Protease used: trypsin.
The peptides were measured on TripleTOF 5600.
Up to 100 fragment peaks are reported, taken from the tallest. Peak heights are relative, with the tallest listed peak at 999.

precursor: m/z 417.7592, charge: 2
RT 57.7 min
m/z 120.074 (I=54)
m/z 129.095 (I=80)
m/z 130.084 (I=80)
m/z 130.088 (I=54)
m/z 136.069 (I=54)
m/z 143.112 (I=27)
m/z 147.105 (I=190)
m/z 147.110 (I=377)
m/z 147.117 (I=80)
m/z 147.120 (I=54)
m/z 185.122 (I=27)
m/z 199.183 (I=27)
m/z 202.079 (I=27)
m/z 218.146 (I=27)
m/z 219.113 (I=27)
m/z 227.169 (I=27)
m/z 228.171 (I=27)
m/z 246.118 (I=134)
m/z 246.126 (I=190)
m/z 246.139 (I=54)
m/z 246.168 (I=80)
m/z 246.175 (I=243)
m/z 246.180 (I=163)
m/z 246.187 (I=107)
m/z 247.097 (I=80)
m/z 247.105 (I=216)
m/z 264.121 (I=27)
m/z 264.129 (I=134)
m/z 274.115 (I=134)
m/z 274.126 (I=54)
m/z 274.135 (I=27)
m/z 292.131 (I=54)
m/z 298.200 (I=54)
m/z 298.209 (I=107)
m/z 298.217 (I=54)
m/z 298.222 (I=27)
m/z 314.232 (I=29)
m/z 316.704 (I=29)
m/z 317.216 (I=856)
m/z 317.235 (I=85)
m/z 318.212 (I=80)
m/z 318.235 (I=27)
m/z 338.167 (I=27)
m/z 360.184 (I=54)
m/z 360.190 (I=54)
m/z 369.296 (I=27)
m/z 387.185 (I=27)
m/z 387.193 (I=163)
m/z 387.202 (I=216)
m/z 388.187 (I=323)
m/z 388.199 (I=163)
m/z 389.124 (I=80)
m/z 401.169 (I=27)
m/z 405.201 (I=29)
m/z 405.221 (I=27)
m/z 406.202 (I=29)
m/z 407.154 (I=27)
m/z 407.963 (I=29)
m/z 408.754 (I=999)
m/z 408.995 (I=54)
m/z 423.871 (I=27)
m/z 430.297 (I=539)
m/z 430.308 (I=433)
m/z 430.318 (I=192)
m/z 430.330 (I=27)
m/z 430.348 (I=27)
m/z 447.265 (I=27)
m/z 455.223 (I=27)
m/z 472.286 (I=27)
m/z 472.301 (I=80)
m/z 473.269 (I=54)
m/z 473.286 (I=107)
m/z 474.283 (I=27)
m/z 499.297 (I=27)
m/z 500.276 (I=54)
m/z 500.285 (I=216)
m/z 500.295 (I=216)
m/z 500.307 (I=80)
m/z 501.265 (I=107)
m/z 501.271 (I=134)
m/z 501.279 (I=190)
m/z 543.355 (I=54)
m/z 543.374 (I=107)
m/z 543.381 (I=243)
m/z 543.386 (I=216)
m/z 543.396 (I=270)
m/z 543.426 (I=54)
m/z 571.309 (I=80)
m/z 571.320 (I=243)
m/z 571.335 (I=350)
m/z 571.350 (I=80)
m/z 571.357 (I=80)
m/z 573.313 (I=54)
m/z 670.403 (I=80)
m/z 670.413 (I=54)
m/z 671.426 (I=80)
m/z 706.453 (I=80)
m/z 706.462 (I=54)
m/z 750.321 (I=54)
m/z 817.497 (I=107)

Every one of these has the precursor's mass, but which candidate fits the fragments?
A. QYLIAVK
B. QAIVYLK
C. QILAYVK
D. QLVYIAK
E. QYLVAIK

The peptide is QYLIAVK (A). b and y ions with a match: 7 for A, 2 for B, 2 for C, 2 for D and 5 for E.

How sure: 0.98
Interpreted peaks:
y2	246.180
y3	317.216
y4	430.297
y5	543.386
y6	706.453
b2	292.131
b3	405.221
y1-NH3	130.088
y2-H2O	228.171
b2-H2O	274.115
b3-H2O	387.202
b3-NH3	388.187
b4-H2O	500.285
b4-NH3	501.271
b5-H2O	571.320
b6-H2O	670.403
a2	264.129
precursor-H2O++	408.754
internal LIA	298.209